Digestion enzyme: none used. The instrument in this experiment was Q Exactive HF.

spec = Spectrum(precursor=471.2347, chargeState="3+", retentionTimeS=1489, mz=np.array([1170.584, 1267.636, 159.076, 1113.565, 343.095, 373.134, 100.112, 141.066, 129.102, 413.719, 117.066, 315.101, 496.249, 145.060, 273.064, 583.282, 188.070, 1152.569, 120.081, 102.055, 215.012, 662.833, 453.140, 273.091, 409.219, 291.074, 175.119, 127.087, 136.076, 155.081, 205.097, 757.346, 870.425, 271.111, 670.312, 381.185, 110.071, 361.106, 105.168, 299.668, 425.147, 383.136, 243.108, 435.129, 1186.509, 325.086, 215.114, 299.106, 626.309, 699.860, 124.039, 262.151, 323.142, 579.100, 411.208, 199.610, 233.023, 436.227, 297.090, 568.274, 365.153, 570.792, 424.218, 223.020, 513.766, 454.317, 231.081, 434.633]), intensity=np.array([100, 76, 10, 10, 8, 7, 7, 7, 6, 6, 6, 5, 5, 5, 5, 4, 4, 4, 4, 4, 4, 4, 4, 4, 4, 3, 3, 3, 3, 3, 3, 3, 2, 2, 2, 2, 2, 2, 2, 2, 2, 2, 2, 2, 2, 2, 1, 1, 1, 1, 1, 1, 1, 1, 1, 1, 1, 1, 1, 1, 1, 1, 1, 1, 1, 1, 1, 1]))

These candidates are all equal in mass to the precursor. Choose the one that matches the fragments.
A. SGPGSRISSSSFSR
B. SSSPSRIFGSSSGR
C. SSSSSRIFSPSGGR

Candidate A, SGPGSRISSSSFSR.

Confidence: high, 99%
Marked peaks:
y11	1170.584
y12	1267.636
y10	1113.565
a2	117.066
y4	496.249
b2	145.060
y5	583.282
y11-H2O	1152.569
imm(F)	120.081
y13^2	662.833
y3	409.219
y1	175.119
internal GP-CO	127.087
internal GP	155.081
y7	757.346
y8	870.425
y6	670.312
y2	262.151
y9^2	513.766